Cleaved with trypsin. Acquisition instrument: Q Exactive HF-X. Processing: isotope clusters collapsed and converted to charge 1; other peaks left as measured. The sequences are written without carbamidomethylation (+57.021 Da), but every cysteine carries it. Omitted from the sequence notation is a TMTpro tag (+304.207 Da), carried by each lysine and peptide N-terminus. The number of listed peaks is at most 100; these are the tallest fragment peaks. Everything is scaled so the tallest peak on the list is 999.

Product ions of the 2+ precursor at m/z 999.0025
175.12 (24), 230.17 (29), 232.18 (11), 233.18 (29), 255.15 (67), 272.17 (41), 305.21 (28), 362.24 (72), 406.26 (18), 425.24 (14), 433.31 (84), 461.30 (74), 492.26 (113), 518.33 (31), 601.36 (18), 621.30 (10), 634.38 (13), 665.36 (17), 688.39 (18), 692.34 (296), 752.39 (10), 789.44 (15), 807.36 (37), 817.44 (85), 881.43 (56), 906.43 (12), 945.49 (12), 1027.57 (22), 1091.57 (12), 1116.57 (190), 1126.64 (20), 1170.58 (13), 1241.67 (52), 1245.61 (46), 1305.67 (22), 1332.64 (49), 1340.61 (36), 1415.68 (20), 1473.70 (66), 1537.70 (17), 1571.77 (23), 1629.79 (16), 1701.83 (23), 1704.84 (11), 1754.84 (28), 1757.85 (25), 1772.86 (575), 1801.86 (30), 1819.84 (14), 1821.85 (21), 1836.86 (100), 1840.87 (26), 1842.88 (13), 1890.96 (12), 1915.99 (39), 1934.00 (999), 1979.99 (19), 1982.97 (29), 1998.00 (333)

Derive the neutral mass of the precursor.
1995.990 Da, where the mass equals 2 times (m/z − 1.00728).

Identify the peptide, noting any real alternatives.
1) GVGM(+15.99)SEPLVDAEGYPR (0.99)

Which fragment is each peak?
175.12 is y1, 255.15 is y2-NH3, 272.17 is y2, 305.21 is tag ion, 362.24 is b1, 425.24 is internal PLVD, 433.31 is a2, 461.30 is b2, 492.26 is y4, 518.33 is b3, 601.36 is b4-CH4SO, 621.30 is y5, 665.36 is b4, 688.39 is b5-CH4SO, 692.34 is y6, 752.39 is b5, 807.36 is y7, 817.44 is b6-CH4SO, 881.43 is b6, 906.43 is y8, 1027.57 is b8-CH4SO, 1091.57 is b8, 1116.57 is y10, 1126.64 is b9-CH4SO, 1241.67 is b10-CH4SO, 1245.61 is y11, 1305.67 is b10, 1332.64 is y12, 1415.68 is y13-CH4SO, 1571.77 is y15-CH4SO

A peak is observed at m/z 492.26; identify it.
The peak at m/z 492.26 is assigned to y4, which represents the last 4 residues (GYPR), charge 1+.

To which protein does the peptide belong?
26S proteasome non-ATPase regulatory subunit 9 (PSMD9, A0A9F2NVF7), residues 39 to 54.